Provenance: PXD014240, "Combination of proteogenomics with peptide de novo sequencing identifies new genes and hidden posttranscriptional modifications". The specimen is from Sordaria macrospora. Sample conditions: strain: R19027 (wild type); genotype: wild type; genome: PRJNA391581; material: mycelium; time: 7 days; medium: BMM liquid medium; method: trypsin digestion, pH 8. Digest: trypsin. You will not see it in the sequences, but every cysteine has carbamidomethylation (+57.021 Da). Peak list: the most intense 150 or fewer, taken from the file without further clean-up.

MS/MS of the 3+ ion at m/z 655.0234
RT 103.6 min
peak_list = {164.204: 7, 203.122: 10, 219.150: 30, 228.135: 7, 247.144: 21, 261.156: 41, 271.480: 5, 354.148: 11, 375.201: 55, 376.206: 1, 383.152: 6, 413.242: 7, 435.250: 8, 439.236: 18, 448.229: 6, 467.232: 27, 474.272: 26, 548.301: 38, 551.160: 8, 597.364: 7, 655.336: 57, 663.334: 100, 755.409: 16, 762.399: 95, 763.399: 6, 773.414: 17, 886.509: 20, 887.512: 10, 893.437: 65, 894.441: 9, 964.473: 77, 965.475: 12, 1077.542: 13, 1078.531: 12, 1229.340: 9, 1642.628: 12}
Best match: FVQVPTTLLAMVDSSIGGK
Certainty: 99%
PTMs: none; Formula: C88H147N21O27S; Intensity explained: 77%; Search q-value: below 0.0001; Source protein: Pentafunctional AROM polypeptide (SMACR_02366, A0A8S8ZL03); Protein positions: 133-151; Protein's organism: Sordaria macrospora
Fragment assignments: a2 = 219.150; int. VQ = 228.135; b2 = 247.144; y3 = 261.156; b3 = 375.201; b3 M+1 = 376.206; int. PTTL = 413.242; b4 = 474.272; y6 = 548.301; int. PTTLLA = 597.364; y7 = 663.334; b7-H2O = 755.409; y8 = 762.399; y8 M+1 = 763.399; b7 = 773.414; b8 = 886.509; b8 M+1 = 887.512; y9 = 893.437; y9 M+1 = 894.441; y10 = 964.473; y10 M+1 = 965.475; y11 = 1077.542